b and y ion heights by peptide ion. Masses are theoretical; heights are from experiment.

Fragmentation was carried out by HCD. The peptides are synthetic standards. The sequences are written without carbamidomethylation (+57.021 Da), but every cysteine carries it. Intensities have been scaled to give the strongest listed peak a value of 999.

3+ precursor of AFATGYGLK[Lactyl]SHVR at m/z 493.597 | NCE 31
(175.119) 999 [y1]
(206.127) 89 [y3 2+]
(219.113) 762 [b2]
(274.187) 128 [y2]
(290.150) 114 [b3]
(349.701) 31 [y5 2+]
(406.243) 227 [y6 2+]
(411.246) 166 [y3]
(434.754) 306 [y7 2+]
(498.278) 496 [y4]
(516.285) 212 [y8 2+]
(544.796) 120 [y9 2+]
(595.320) 496 [y10 2+]
(603.301) 57 [b11 2+]
(630.838) 386 [y11 2+]
(698.394) 461 [y5]
(704.373) 12 [y12 2+]
(811.478) 63 [y6]
(868.500) 530 [y7]
(1031.563) 72 [y8]
(1068.536) 7 [b10]
(1088.585) 167 [y9]
(1189.632) 6 [y10]

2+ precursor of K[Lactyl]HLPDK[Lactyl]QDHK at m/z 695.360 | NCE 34
(147.113) 43 [y1]
(284.172) 171 [y2]
(338.182) 999 [b2]
(399.199) 31 [y3]
(451.266) 495 [b3]
(527.257) 31 [y4]
(595.302) 70 [y9 2+]
(622.307) 19 [b9 2+]
(663.346) 27 [b5]
(727.373) 116 [y5]
(842.400) 42 [y6]
(939.453) 729 [y7]
(1052.537) 338 [y8]
(1106.548) 110 [b8]
(1189.596) 35 [y9]
(1243.607) 12 [b9]

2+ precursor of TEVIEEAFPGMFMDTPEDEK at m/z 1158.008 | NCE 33
(147.113) 90 [y1]
(231.098) 859 [b2]
(276.155) 96 [y2]
(330.166) 854 [b3]
(391.182) 137 [y3]
(443.250) 119 [b4]
(520.225) 47 [y4]
(572.293) 71 [b5]
(617.278) 928 [y5]
(701.335) 73 [b6]
(718.325) 496 [y6]
(772.372) 99 [b7]
(833.352) 189 [y7]
(964.393) 166 [y8]
(1111.461) 188 [y9]
(1242.502) 60 [y10]
(1299.523) 136 [y11]
(1396.576) 999 [y12]
(1543.644) 151 [y13]
(1614.682) 88 [y14]
(1743.724) 43 [y15]

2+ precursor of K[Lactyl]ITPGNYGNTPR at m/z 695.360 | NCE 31
(175.119) 211 [y1]
(272.172) 112 [y2]
(314.207) 354 [b2]
(373.219) 40 [y3]
(415.255) 373 [b3]
(488.236) 236 [y9 2+]
(512.308) 19 [b4]
(538.760) 114 [y10 2+]
(544.284) 79 [y5]
(569.329) 5 [b5]
(683.372) 8 [b6]
(707.347) 57 [y6]
(821.390) 20 [y7]
(846.436) 58 [b7]
(878.411) 64 [y8]
(975.464) 999 [y9]
(1076.512) 541 [y10]
(1189.596) 13 [y11]

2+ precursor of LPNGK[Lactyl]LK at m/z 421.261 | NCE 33
(147.113) 178 [y1]
(211.144) 49 [b2]
(260.197) 152 [y2]
(316.192) 13 [y5 2+]
(325.187) 33 [b3]
(364.719) 899 [y6 2+]
(382.208) 20 [b4]
(460.313) 67 [y3]
(517.334) 414 [y4]
(582.325) 85 [b5]
(631.377) 999 [y5]
(728.430) 518 [y6]

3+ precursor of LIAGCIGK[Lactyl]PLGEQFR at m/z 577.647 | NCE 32
(175.119) 91 [y1]
(227.175) 126 [b2]
(298.213) 34 [b3]
(322.187) 78 [y2]
(355.234) 26 [b4]
(423.727) 125 [y7 2+]
(450.246) 76 [y3]
(579.289) 56 [y4]
(636.310) 523 [y5]
(685.370) 25 [b7]
(717.364) 4 [y12 2+]
(749.394) 158 [y6]
(752.882) 12 [y13 2+]
(778.911) 61 [b14 2+]
(846.447) 999 [y7]
(1046.563) 13 [y8]
(1103.584) 56 [y9]

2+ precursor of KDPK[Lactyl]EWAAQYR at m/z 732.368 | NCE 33
(175.119) 374 [y1]
(244.129) 999 [b2]
(338.182) 175 [y2]
(466.241) 46 [y3]
(537.278) 173 [y4]
(541.298) 59 [b4]
(562.280) 56 [y8 2+]
(608.315) 262 [y5]
(610.807) 939 [y9 2+]
(670.341) 35 [b5]
(794.394) 522 [y6]
(923.437) 622 [y7]
(1123.553) 182 [y8]
(1220.606) 747 [y9]
(1335.633) 182 [y10]

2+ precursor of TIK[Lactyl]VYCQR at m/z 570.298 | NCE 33
(175.119) 999 [y1]
(215.139) 816 [b2]
(303.178) 258 [y2]
(415.255) 939 [b3]
(514.324) 64 [b4]

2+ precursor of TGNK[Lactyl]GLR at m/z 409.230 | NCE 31
(159.076) 639 [b2]
(175.119) 999 [y1]
(265.632) 33 [b5 2+]
(273.119) 205 [b3]
(288.203) 107 [y2]
(345.224) 799 [y3]
(358.706) 16 [y6 2+]
(473.235) 55 [b4]
(545.341) 776 [y4]
(659.383) 474 [y5]
(716.405) 480 [y6]

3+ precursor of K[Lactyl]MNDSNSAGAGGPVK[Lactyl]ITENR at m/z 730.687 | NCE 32
(175.119) 365 [y1]
(281.121) 5 [b4 2+]
(289.162) 445 [y2]
(316.672) 16 [y5 2+]
(324.637) 4 [b5 2+]
(332.164) 151 [b2]
(381.658) 35 [b6 2+]
(416.730) 170 [y6 2+]
(418.204) 252 [y3]
(425.174) 142 [b7 2+]
(446.207) 136 [b3]
(460.693) 55 [b8 2+]
(466.264) 42 [y7 2+]
(489.203) 355 [b9 2+]
(514.790) 784 [y8 2+]
(519.252) 999 [y4]
(524.722) 72 [b10 2+]
(543.301) 165 [y9 2+]
(561.234) 154 [b4]
(571.812) 39 [y10 2+]
(581.743) 45 [b12 2+]
(607.330) 22 [y11 2+]
(630.270) 94 [b13 2+]
(632.336) 956 [y5]
(635.841) 23 [y12 2+]
(648.266) 124 [b5]
(671.360) 24 [y13 2+]
(679.804) 74 [b14 2+]
(762.309) 113 [b6]
(832.452) 805 [y6]
(836.404) 16 [b16 2+]
(849.341) 115 [b7]
(872.927) 10 [y17 2+]
(920.378) 78 [b8]
(931.521) 181 [y7]
(951.449) 4 [b18 2+]
(977.399) 125 [b9]
(1028.573) 698 [y8]
(1048.436) 23 [b10]
(1085.595) 245 [y9]
(1105.458) 44 [b11]
(1142.616) 816 [y10]
(1162.479) 48 [b12]
(1213.654) 184 [y11]
(1270.675) 314 [y12]
(1341.712) 17 [y13]
(1358.600) 37 [b14]
(1428.744) 11 [y14]

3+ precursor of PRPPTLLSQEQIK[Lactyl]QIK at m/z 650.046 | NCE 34
(147.113) 219 [y1]
(254.161) 373 [b2]
(260.197) 130 [y2]
(275.161) 56 [b5 2+]
(331.703) 106 [b6 2+]
(351.231) 26 [y5 2+]
(388.245) 236 [b7 2+]
(388.255) 236 [y3]
(431.761) 123 [b8 2+]
(495.790) 75 [b9 2+]
(543.811) 15 [y8 2+]
(549.314) 303 [b5]
(560.311) 77 [b10 2+]
(588.372) 627 [y4]
(624.341) 98 [b11 2+]
(662.398) 999 [b6]
(680.883) 23 [b12 2+]
(701.456) 329 [y5]
(775.482) 532 [b7]
(780.941) 21 [b13 2+]
(829.514) 279 [y6]
(844.970) 25 [b14 2+]
(847.988) 35 [y14 2+]
(862.515) 139 [b8]
(958.557) 442 [y7]
(990.573) 138 [b9]
(1086.615) 127 [y8]
(1119.616) 137 [b10]
(1173.647) 283 [y9]
(1247.674) 95 [b11]
(1286.731) 35 [y10]
(1360.758) 40 [b12]

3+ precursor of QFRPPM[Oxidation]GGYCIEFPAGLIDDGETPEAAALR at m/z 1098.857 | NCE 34
(175.119) 532 [y1]
(276.134) 131 [b2]
(288.203) 140 [y2]
(430.277) 163 [y4]
(432.235) 265 [b3]
(501.314) 171 [y5]
(727.410) 667 [y7]
(828.457) 326 [y8]
(957.500) 239 [y9]
(1014.521) 813 [y10]
(1050.483) 162 [b9]
(1129.548) 411 [y11]
(1244.575) 999 [y12]
(1357.659) 539 [y13]
(1527.765) 260 [y15]
(1598.802) 206 [y16]
(1695.855) 494 [y17]